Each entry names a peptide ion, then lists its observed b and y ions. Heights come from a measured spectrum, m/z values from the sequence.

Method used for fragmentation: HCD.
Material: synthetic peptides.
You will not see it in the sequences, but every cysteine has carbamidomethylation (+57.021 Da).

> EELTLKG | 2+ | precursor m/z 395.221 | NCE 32
204.134 = 10000 (y2)
259.092 = 1100 (b2)
266.179 = 400 (y5²⁺)
317.218 = 3401 (y3)
418.266 = 5098 (y4)
531.350 = 2000 (y5)
660.393 = 200 (y6)

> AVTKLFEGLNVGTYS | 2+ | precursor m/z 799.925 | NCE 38
106.050 = 300 (y1)
171.113 = 4800 (b2)
269.113 = 10000 (y2)
272.160 = 1801 (b3)
370.161 = 300 (y3)
395.229 = 200 (b7²⁺)
400.255 = 1899 (b4)
423.740 = 100 (b8²⁺)
427.182 = 300 (y4)
480.282 = 100 (b9²⁺)
513.340 = 4800 (b5)
526.251 = 400 (y5)
537.303 = 200 (b10²⁺)
586.837 = 400 (b11²⁺)
660.408 = 2000 (b6)
789.451 = 2800 (b7)
846.472 = 2700 (b8)
959.556 = 2500 (b9)
1073.599 = 2300 (b10)
1172.667 = 300 (b11)
1229.689 = 200 (b12)

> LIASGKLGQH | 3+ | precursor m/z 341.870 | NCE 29
156.077 = 10000 (y1)
227.175 = 1200 (b2)
284.135 = 400 (y2)
291.672 = 1000 (y5²⁺)
320.182 = 2200 (y6²⁺)
341.157 = 3601 (y3)
342.226 = 1300 (b7²⁺)
363.698 = 6602 (y7²⁺)
399.217 = 6499 (y8²⁺)
454.241 = 4800 (y4)
455.759 = 700 (y9²⁺)
582.336 = 800 (y5)
639.357 = 3000 (y6)
726.389 = 3301 (y7)
797.426 = 1400 (y8)

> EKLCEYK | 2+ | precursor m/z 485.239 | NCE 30
147.113 = 7202 (y1)
258.145 = 1500 (b2)
310.176 = 5698 (y2)
371.229 = 1000 (b3)
420.718 = 2700 (y6²⁺)
439.219 = 1899 (y3)
531.260 = 400 (b4)
599.249 = 6001 (y4)
660.302 = 400 (b5)
712.333 = 10000 (y5)
840.428 = 600 (y6)

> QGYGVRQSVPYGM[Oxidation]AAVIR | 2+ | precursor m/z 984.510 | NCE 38
175.119 = 10000 (y1)
186.087 = 1379 (b2)
288.203 = 1265 (y2)
349.151 = 1035 (b3)
406.172 = 460 (b4)
458.309 = 460 (y4)
505.241 = 460 (b5)
529.346 = 2874 (y5)
646.823 = 575 (b12²⁺)
661.342 = 1609 (b6)
789.400 = 575 (b7)
876.432 = 1035 (b8)
975.501 = 7471 (b9)
993.519 = 575 (y9)
1292.638 = 1149 (b12)